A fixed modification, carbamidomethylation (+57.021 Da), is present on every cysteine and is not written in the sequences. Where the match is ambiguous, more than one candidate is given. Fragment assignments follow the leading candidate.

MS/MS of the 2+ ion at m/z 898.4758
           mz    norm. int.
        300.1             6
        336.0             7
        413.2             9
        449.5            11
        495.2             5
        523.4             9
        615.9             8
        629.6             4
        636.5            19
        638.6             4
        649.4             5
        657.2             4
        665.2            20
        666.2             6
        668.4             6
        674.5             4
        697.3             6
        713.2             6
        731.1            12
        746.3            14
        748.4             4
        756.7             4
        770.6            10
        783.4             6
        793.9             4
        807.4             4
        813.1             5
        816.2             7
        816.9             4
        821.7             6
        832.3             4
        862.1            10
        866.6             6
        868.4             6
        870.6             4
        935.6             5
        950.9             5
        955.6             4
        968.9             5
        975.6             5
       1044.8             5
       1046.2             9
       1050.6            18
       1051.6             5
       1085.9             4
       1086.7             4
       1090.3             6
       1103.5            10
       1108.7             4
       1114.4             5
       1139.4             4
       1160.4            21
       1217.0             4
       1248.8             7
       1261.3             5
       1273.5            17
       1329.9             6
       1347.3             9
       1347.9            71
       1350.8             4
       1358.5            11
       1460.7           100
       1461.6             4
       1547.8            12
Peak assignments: y3+ +STE 336.0; y4+ +I 449.5; y6+ +TV 649.4; y7+ +P 746.3; y9+ +ND 975.6; y10+ +Q 1103.5; y11+ +G 1160.4; y12+ +L 1273.5; y15++ +KVI 807.4; b5+ 523.4; b6+ +L 636.5; b9+ +GQN 935.6; b10+ +D 1050.6; b12+ +PT 1248.8; b13+ +V 1347.9; b14+ +I 1460.7; b14++ 731.1; b15+ +S 1547.8; a5+ 495.2; b10+ 13C 1051.6; b14+ 13C 1461.6
Rank 1: [-17.0265]-QAKVILGQNDPTVISTE (prob. 99%)
Modifications: cyclisation to pyroglutamate on the N-terminus; Elemental formula: C78H130N20O28; Theoretical neutral mass: 1794.9363 Da; Bond coverage: 12 of 16; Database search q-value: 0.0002; Protein: N-terminal acetyltransferase A complex subunit nat1 (nat1, O74985); Neutral mass: 1794.937 Da

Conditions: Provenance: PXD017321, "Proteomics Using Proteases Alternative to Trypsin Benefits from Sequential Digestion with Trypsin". Sample species: Schizosaccharomyces pombe OY26. Experimental condition: strain: oy26; material: whole cell lysate; extract: in-gel digest with GluC. The protease here was Glu-C. Acquired on LTQ Orbitrap Elite with CID. MS2 resolution: low (0.5 m/z tolerance).